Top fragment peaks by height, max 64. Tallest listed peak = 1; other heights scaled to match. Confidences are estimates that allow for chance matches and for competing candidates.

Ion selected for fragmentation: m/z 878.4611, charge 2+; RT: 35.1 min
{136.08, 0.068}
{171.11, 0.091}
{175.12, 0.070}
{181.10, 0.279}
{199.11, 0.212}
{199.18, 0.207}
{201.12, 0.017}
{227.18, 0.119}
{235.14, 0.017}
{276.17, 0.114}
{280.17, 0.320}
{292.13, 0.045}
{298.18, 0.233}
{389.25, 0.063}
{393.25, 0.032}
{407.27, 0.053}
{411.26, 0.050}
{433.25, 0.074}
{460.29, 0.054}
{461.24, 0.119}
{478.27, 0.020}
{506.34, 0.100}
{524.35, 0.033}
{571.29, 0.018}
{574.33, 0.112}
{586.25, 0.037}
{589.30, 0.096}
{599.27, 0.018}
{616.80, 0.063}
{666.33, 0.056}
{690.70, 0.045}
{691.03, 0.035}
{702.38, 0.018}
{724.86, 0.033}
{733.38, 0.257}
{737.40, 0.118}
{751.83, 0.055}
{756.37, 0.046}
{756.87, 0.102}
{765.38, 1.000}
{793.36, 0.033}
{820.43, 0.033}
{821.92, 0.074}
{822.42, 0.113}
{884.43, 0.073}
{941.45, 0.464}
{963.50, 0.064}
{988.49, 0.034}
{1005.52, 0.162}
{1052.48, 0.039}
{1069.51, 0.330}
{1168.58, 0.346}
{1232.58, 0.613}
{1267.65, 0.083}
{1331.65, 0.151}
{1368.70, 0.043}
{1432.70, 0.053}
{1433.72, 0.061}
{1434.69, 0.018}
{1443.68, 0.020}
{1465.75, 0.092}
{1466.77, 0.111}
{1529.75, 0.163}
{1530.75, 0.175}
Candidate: ILPTVYQGM(ox)YNAITR
Reliability: secure
Modifications: oxidation on M9; Error: +2.9 ppm; Cleavages seen: 14 of 14; From protein: Aldo-keto reductase family 7 member A3 (AKR7A3, O95154); Position in protein: 163-177
What each peak is: [(136.08, "immonium Y"), (171.11, "int(PT-CO)"), (175.12, "y1+"), (181.10, "int(PT-H2O)"), (199.11, "int(PT)"), (199.18, "a2+"), (201.12, "int(TV)"), (227.18, "b2+"), (276.17, "y2+"), (280.17, "int(PTV-H2O)"), (292.13, "int(YQ)"), (298.18, "int(PTV)"), (389.25, "y3+"), (407.27, "b4-H2O+"), (411.26, "int(LPTV)"), (460.29, "y4+"), (461.24, "int(PTVY)"), (506.34, "b5-H2O+"), (524.35, "b5+"), (574.33, "y5+"), (589.30, "int(PTVYQ)"), (616.80, "y10++"), (666.33, "y11++"), (733.38, "y13-CH4SO++"), (737.40, "y6+"), (756.37, "y13-H2O++"), (756.87, "y13-NH3++"), (765.38, "y13++"), (821.92, "y14++"), (822.42, "y14++ isotope"), (884.43, "y7+"), (941.45, "y8+"), (1005.52, "y9-CH4SO+"), (1052.48, "y9-NH3+"), (1069.51, "y9+"), (1168.58, "y10-CH4SO+"), (1232.58, "y10+"), (1267.65, "y11-CH4SO+"), (1331.65, "y11+"), (1368.70, "y12-CH4SO+"), (1432.70, "y12+"), (1465.75, "y13-CH4SO+"), (1529.75, "y13+"), (1530.75, "y13+ isotope")]

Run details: The biological source of the sample is Homo sapiens. Fragmentation type: HCD.